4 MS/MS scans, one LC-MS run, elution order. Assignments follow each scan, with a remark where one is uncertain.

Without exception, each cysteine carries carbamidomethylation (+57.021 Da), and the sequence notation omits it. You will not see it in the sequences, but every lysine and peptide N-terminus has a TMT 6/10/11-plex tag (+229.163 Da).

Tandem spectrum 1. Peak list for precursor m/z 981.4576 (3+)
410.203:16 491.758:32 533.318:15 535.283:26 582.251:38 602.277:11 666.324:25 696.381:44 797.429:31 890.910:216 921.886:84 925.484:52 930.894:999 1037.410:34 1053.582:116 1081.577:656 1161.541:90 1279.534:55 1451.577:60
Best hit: TTTYTQGVPPSQGDLEY[+79.9663]QMSTTAR at M+1
Confidence in the match: 0.90
Bond coverage: 10 of 23
Protein: Junction plakoglobin (JUP, P14923)
Observed mass: 2941.351 Da (M+1 peak)
Order taken from the database: T1-T3, G7-V8, P9-Q12, G13-D14, L15-E16, Y17-Q18, S20-R24
Peak annotations:
| m/z | ion |
|---|---|
| 930.894 | y16^2 |
| 1081.577 | b8 |
| 1053.582 | a8 |
| 921.886 | y16-H2O^2 |
| 1451.577 | y12 |
| 1279.534 | y10 |
| 925.484 | b6 |
| 696.381 | b4 |
| 582.251 | internal PPSQGD |
| 1037.410 | y8 |
| 797.429 | b5 |
| 535.283 | y5 |
| 666.324 | y6 |
| 410.203 | internal PPSQ |
| 533.318 | b3 |

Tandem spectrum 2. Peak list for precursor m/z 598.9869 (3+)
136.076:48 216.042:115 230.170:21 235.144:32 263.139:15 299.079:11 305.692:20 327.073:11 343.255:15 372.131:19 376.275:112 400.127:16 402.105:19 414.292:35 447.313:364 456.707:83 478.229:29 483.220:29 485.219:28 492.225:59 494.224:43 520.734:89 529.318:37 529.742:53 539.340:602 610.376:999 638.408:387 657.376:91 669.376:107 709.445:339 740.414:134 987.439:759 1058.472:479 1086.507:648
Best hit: IGEGTY[+79.9663]GVVYKA
Confidence in the match: 0.85
Could also be: IGEGT[+79.9663]YGVVYKA [0.10]
Bond coverage: 6 of 11
Observed mass: 1793.939 Da
Cleavage: one end was not made by the enzyme
Order taken from the database: G2-E3, G4-G7, K11-A12
Peak annotations for the leading candidate:
| m/z | ion |
|---|---|
| 610.376 | y3 |
| 987.439 | b7 |
| 1086.507 | b8 |
| 447.313 | y2 |
| 709.445 | y4 |
| 216.042 | immonium Y(ph) |
| 669.376 | b5-H2O |
| 136.076 | immonium Y |
| 529.318 | b3 |
| 235.144 | internal VY-CO |
| 230.170 | whole tag |
| 305.692 | y3^2 |
| 402.105 | internal GTY[+79.9663] |
| 400.127 | internal Y[+79.9663]GV |
| 343.255 | b1 |
| 263.139 | internal VY |

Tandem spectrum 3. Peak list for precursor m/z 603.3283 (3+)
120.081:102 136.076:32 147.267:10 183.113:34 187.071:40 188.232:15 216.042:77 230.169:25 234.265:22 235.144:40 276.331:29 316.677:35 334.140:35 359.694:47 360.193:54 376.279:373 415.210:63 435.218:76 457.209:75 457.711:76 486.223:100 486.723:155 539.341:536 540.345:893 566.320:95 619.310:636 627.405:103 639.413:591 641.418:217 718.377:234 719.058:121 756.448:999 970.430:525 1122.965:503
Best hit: VIGAGEFGEVY[+79.9663]K at M+1
Confidence in the match: 0.30
Observed mass: 1806.963 Da (M+1 peak)
Peak annotations:
| m/z | ion |
|---|---|
| 756.448 | b6 |
| 619.310 | y2 |
| 376.279 | y1 |
| 718.377 | y3 |
| 627.405 | b5 |
| 120.081 | immonium F |
| 216.042 | immonium Y(ph) |
| 415.210 | y4-H2O^2 |
| 360.193 | y3^2 iso1 |
| 359.694 | y3^2 |
| 334.140 | internal GEF |
| 136.076 | immonium Y |
| 230.169 | whole tag |

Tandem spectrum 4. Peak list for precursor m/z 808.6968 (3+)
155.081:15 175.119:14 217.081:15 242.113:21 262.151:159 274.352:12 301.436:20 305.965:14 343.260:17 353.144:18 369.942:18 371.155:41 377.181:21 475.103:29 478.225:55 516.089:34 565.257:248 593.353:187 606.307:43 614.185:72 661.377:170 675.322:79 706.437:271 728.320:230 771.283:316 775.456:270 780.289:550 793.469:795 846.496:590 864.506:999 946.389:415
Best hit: LSYLSAPGSEY[+79.9663]SMYSTDSR at M+1
Confidence in the match: 0.60
Could also be: LSYLSAPGS[+79.9663]EYSMYSTDSR at M+1 [0.35]
Protein: Tight junction protein 1 (TJP1, Q07157)
Observed mass: 2423.069 Da (M+1 peak)
Peak annotations for the leading candidate:
| m/z | ion |
|---|---|
| 864.506 | b6 |
| 793.469 | b5 |
| 846.496 | b6-H2O |
| 780.289 | y13^2 |
| 946.389 | y8 |
| 771.283 | y13-H2O^2 |
| 706.437 | b4 |
| 775.456 | b5-H2O |
| 565.257 | y5 |
| 728.320 | y6 |
| 593.353 | b3 |
| 262.151 | y2 |
| 614.185 | internal PGSEY[+79.9663] |
| 478.225 | y4 |
| 371.155 | internal PGSE |
| 377.181 | y3 |
| 242.113 | internal PGS |
| 343.260 | b1 |
| 217.081 | internal SE |
| 155.081 | internal PG |
| 175.119 | y1 |

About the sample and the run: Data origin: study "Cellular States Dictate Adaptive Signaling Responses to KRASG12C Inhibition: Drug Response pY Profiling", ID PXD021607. Sample origin: Homo sapiens. The study asks how KRAS G12C mutant lung cancer cell lines adapt their signaling after short-term treatment with the covalent KRAS G12C inhibitor ARS-1620. Phosphotyrosine peptides from untreated and treated cell lines were enriched, TMT-multiplexed and profiled to compare signaling between epithelial and mesenchymal subtypes. Conditions of this sample: material: KRAS G12C lung cancer cell lines; genotype: KRAS G12C; extract: phosphotyrosine peptide enrichment (anti-pY-1000 and IMAC). Proteolytic enzyme: trypsin. Instrument for these spectra: Q Exactive.